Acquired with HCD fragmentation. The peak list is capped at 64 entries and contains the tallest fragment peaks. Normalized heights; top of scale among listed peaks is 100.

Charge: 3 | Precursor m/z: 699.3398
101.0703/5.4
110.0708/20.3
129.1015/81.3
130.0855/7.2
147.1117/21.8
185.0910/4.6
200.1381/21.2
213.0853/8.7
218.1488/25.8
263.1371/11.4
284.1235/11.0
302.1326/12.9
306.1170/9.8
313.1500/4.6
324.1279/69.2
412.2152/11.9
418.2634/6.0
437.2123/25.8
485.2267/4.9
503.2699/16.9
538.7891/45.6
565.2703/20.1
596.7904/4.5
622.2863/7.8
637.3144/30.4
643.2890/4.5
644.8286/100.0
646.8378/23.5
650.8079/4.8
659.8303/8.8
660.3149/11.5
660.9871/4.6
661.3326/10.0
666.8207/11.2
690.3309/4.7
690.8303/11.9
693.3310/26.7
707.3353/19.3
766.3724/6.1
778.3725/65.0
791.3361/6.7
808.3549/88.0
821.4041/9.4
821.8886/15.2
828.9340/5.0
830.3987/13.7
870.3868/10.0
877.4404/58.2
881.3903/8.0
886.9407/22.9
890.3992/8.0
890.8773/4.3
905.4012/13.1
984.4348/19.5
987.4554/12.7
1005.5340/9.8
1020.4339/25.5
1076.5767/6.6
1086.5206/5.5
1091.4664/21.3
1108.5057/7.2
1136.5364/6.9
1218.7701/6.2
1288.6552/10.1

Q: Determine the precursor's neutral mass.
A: Result 2094.998 Da; calc: (m/z − 1.00728) × 3.

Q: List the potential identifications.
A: DAHLQQDPDAKVAC(cam)ETVAK
Match probability: 0.99

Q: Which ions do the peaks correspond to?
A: 101.0703 is imm(Q), 110.0708 is imm(H), 129.1015 is y1-18, 130.0855 is y1-17, 147.1117 is y1, 185.0910 is internal DP-28, 200.1381 is y2-18, 213.0853 is internal DP, 218.1488 is y2, 284.1235 is internal PDA, 306.1170 is b3-18, 324.1279 is b3, 412.2152 is internal PDAK, 418.2634 is y4, 437.2123 is b4, 503.2699 is y9(2+), 538.7891 is y10(2+), 565.2703 is b5, 637.3144 is y17(3+), 644.8286 is y12(2+), 650.8079 is b12-18(2+), 693.3310 is b6, 707.3353 is y6, 766.3724 is y14(2+), 778.3725 is y7, 808.3549 is b7, 821.8886 is y15-17(2+), 830.3987 is y15(2+), 877.4404 is y8, 881.3903 is b16-18(2+), 886.9407 is y16(2+), 890.3992 is b16(2+), 905.4012 is b8, 1005.5340 is y9, 1020.4339 is b9, 1076.5767 is y10, 1091.4664 is b10, 1288.6552 is y12